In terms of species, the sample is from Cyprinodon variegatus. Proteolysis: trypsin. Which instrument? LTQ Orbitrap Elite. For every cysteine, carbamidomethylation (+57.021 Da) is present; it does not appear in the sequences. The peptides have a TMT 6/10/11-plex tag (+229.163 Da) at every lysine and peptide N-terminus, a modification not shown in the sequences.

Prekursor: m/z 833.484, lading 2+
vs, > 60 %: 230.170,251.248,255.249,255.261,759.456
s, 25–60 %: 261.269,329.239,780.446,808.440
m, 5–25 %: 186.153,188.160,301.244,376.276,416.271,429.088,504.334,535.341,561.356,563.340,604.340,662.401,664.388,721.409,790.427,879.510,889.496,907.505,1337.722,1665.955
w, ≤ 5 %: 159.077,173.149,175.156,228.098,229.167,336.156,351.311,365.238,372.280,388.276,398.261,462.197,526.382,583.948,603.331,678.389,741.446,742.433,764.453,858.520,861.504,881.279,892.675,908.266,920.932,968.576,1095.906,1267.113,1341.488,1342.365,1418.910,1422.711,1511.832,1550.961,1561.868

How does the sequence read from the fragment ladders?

Precursor: m/z 833.484; charge: 2+; neutral mass: 1664.953 Da.

Reading the y ions from the C-terminus, with water plus a proton (19.018) as the start:
y1 376.276: +357.258 = K(+229.16)
y2 504.334: +128.058 = Q
y3 561.356: +57.022 = G
y4 662.401: +101.045 = T
y5 759.456: +97.055 = P
y6 858.520: +99.064 = V
y? 1337.722: +479.202 = a gap, not read here
Step from the last y ion to MH+: 328.24 = V with the terminal +229.16

b fragments, read from the N-terminus, starting with one proton (1.007):
b1 329.239: +328.232 = V with the terminal +229.16
b2 416.271: +87.032 = S
b3 563.340: +147.069 = F
b4 664.388: +101.048 = T
b5 721.409: +57.021 = G
b6 808.440: +87.031 = S
b7 907.505: +99.065 = V

The match is VSFTGSVPTGQK (calculated mass 1664.950 Da).

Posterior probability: 0.99
Peaks accounted for:
376.276: y1 +K
504.334: y2 +Q
561.356: y3 +G
662.401: y4 +T
759.456: y5 +P
858.520: y6 +V
1337.722: y11
329.239: b1 +V
416.271: b2 +S
563.340: b3 +F
664.388: b4 +T
721.409: b5 +G
808.440: b6 +S
907.505: b7 +V
741.446: y5-H2O
742.433: y5-NH3
398.261: b2-H2O
790.427: b6-H2O
889.496: b7-H2O
301.244: a1
388.276: a2
535.341: a3
780.446: a6
879.510: a7
1665.955: precursor
336.156: internal SFT
230.170: whole tag